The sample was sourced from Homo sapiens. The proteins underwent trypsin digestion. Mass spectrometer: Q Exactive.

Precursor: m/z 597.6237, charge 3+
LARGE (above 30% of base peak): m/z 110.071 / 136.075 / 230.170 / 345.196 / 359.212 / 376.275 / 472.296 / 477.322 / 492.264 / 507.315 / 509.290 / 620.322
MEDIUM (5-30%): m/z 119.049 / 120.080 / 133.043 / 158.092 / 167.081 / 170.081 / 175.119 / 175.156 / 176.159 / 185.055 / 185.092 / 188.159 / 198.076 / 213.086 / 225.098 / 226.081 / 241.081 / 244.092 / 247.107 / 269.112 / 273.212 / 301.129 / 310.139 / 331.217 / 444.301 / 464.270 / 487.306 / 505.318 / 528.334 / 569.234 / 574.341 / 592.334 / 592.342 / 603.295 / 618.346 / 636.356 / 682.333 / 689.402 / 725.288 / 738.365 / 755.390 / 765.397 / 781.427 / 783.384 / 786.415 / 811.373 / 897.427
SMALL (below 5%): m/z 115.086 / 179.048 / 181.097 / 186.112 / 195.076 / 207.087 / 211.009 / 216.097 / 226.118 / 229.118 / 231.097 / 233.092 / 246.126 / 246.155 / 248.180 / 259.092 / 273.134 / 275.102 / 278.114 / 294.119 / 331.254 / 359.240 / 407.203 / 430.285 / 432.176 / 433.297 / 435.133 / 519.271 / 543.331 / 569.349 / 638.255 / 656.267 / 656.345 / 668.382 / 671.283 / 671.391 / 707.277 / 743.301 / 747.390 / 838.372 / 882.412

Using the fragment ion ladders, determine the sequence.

In neutral form, the 3+ precursor at m/z 597.6237 has a mass of 1789.849 Da.

From the C-terminus, the y series, with water plus one proton (19.018) as its origin:
y1 376.275: +357.257 = K(+229.16)
y2 507.315: +131.040 = M
y3 636.356: +129.041 = E
y4 765.397: +129.041 = E
Subtract the last y ion from the whole peptide (MH+): 1025.46 = an unresolved gap

b-ion series, N-terminus onward, starting at 1.007 (a proton):
b1 345.196: +344.189 = D with the terminal +229.16
b2 492.264: +147.068 = F
b3 620.322: +128.058 = Q
b4 783.384: +163.062 = Y
b5 897.427: +114.043 = N

Joining the ladders at b 897.427 and y 765.397: 129.04 = E

Match = [TMT6plex]-DFQYNEEEMK[TMT6plex], mass (calc.) = 1789.860 Da.

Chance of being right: 90%
Identified fragments:
  376.275 y1
  507.315 y2
  636.356 y3
  765.397 y4
  345.196 b1
  492.264 b2
  620.322 b3
  783.384 b4
  897.427 b5
  618.346 y3-H2O
  747.390 y4-H2O
  603.295 b3-NH3
  464.270 a2
  755.390 a4
  216.097 internal NE-CO
  226.081 internal NE-H2O
  231.097 internal EE-CO
  241.081 internal EE-H2O
  244.092 internal NE
  259.092 internal EE
  278.114 internal YN
  120.080 imm. F
  136.075 imm. Y
  230.170 whole tag